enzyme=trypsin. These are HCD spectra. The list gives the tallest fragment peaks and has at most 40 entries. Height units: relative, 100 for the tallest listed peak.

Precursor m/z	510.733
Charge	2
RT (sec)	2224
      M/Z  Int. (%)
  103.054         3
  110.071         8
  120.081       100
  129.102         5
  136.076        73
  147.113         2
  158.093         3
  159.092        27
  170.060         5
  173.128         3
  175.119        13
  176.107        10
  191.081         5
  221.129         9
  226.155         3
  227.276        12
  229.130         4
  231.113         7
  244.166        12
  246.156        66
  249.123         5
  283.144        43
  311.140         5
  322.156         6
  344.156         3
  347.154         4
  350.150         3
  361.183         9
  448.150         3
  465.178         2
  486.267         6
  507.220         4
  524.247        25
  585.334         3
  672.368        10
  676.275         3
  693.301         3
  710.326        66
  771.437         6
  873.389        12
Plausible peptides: {"FYWYDAR": "99%"}
Modifications: none | Monoisotopic mass: 1019.4501 Da | Matched intensity: 80% | Bonds covered: 6 of 6 | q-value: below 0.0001 | Neutral mass: 1019.451 Da | Order taken from the database: none
Explained peaks: imm. F = 120.081 | imm. Y = 136.076 | y1-NH3 = 158.093 | imm. W = 159.092 | y1 = 175.119 | y2-NH3 = 229.130 | y2 = 246.156 | a2 = 283.144 | b2 = 311.140 | internal YW-CO = 322.156 | y3-NH3 = 344.156 | y5-NH3++ = 347.154 | internal YW = 350.150 | y3 = 361.183 | internal WYD = 465.178 | y4-NH3 = 507.220 | y4 = 524.247 | y5-NH3 = 693.301 | y5 = 710.326 | y6 = 873.389